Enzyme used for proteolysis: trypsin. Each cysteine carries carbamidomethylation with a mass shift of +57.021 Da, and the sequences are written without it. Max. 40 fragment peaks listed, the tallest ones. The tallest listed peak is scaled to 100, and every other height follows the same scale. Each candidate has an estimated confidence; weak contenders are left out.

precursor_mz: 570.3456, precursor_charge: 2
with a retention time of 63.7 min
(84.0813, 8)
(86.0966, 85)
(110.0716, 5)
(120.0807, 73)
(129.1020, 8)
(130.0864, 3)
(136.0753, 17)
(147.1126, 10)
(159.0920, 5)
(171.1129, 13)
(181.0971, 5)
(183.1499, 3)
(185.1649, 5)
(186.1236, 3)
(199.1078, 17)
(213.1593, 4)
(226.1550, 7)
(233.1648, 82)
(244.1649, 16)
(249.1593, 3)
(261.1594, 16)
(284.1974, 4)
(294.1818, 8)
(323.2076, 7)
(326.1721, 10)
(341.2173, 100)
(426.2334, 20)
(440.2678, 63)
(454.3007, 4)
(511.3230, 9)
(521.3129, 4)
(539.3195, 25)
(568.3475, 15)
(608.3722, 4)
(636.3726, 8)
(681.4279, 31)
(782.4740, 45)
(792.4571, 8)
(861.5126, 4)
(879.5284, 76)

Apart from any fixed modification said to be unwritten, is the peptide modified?
The answer is no.

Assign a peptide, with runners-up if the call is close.
LFPTINLPPK
Estimated probability: 99%

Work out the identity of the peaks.
147.1126 is y1 | 244.1649 is y2 | 341.2173 is y3 | 454.3007 is y4 | 568.3475 is y5 | 681.4279 is y6 | 782.4740 is y7 | 879.5284 is y8 | 440.2678 is y8²⁺ | 261.1594 is b2 | 129.1020 is y1-H2O | 130.0864 is y1-NH3 | 226.1550 is y2-H2O | 323.2076 is y3-H2O | 861.5126 is y8-H2O | 233.1648 is a2 | 171.1129 is internal PT-CO | 181.0971 is internal PT-H2O | 199.1078 is internal PT | 426.2334 is internal PTIN | 539.3195 is internal PTINL | 636.3726 is internal PTINLP | 84.0813 is imm. K-NH3 | 86.0966 is imm. L/I | 120.0807 is imm. F

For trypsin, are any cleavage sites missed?
None present.

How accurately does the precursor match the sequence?
Against the calculated m/z of 570.3448, the error is +1.4 ppm.

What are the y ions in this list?
y1, y2, y3, y4, y5, y6, y7 and y8.

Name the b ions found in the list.
b2.